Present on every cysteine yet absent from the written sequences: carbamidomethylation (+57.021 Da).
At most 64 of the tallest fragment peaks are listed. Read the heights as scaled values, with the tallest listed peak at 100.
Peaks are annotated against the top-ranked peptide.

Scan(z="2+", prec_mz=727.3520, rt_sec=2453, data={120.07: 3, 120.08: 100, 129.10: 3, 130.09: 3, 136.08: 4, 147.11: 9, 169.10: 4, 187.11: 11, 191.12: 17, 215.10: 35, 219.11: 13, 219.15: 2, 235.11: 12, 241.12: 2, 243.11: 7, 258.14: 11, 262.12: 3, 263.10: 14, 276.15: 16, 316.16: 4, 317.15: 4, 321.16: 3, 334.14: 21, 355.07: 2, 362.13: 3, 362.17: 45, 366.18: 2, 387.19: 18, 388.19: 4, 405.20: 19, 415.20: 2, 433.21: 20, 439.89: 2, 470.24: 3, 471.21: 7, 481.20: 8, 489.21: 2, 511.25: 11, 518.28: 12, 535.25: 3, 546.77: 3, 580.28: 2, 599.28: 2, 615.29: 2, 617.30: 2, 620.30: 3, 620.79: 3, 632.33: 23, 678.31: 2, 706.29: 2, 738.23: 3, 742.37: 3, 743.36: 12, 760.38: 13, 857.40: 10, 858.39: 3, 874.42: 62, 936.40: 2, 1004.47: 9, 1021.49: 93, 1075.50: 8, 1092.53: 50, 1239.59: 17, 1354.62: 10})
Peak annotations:
- 120.08: imm. F
- 129.10: y1-H2O
- 130.09: y1-NH3
- 147.11: y1
- 187.11: a2
- 191.12: FA-CO internal
- 215.10: b2
- 219.11: FA internal
- 235.11: DF-CO internal
- 243.11: NQ internal
- 258.14: y2-H2O
- 262.12: FN internal
- 263.10: DF internal
- 276.15: y2
- 334.14: DFA internal
- 362.17: b3
- 366.18: FAF internal
- 387.19: y3-H2O
- 405.20: y3
- 415.20: b4-H2O
- 433.21: b4
- 470.24: NQNL internal
- 481.20: DFAF internal
- 511.25: y8²⁺
- 518.28: y4
- 546.77: y9²⁺
- 620.30: y10²⁺
- 632.33: y5
- 742.37: y6-H2O
- 743.36: y6-NH3
- 760.38: y6
- 857.40: y7-NH3
- 874.42: y7
- 1004.47: y8-NH3
- 1021.49: y8
- 1075.50: y9-NH3
- 1092.53: y9
- 1239.59: y10
- 1354.62: y11
Possible peptides: {"VDFAFNQNLEEK": "99%"}
Calculated monoisotopic mass: 1452.6885 Da
Explained intensity: 91%
Bonds covered: 11 of 11
From protein: Factor associated with metabolism and energy (CCDC198, Q9NVL8)
Organism: Homo sapiens
Precursor neutral mass: 1452.689 Da
Order not fixed by the main ion series: none

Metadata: The sample material stems from Homo sapiens. Enzyme used for proteolysis: trypsin. Fragmentation | HCD.